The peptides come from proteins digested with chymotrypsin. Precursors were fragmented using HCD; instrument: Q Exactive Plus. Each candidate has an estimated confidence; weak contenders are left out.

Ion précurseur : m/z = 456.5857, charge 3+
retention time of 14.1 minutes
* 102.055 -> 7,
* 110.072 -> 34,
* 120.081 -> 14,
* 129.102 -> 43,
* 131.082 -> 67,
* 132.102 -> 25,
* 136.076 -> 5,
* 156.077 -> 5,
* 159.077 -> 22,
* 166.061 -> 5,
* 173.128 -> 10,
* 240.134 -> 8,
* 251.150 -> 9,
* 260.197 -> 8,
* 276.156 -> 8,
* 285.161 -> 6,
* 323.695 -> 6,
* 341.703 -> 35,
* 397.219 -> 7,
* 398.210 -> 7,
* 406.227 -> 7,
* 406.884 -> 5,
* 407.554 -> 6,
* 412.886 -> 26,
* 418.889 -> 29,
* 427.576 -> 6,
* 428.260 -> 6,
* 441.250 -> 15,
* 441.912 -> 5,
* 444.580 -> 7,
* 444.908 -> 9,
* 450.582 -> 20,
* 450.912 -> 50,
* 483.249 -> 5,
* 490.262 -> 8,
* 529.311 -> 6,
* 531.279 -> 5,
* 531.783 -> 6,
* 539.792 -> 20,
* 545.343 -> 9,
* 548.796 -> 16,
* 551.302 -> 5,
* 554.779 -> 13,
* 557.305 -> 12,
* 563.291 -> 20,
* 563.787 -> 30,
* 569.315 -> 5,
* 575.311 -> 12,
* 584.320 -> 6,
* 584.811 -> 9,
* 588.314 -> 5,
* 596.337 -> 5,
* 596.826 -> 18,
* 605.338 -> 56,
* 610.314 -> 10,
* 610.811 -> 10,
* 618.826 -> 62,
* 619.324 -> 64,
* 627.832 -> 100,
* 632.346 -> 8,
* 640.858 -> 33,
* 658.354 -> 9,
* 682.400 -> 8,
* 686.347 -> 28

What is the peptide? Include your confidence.
* SALREEHREKL - 99%

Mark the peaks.
y1	132.102
y2	260.197
y4	545.343
y5	682.400
y5²⁺	341.703
y6²⁺	406.227
y8²⁺	548.796
y9²⁺	605.338
y10²⁺	640.858
y10³⁺	427.576
b2	159.077
b4	428.260
b5	557.305
b6	686.347
b8²⁺	490.262
b9²⁺	554.779
b10²⁺	618.826
y6-H2O²⁺	397.219
y8-H2O²⁺	539.792
y9-H2O²⁺	596.337
y9-NH3²⁺	596.826
y10-NH3²⁺	632.346
b10-NH3²⁺	610.314
a2	131.082
a5	529.311
a6	658.354
precursor-H2O³⁺	450.582
precursor-NH3³⁺	450.912
int(HREK)	551.302
immonium E	102.055
immonium H	110.072
b10-NH3²⁺ M+1	610.811
b10²⁺ M+1	619.324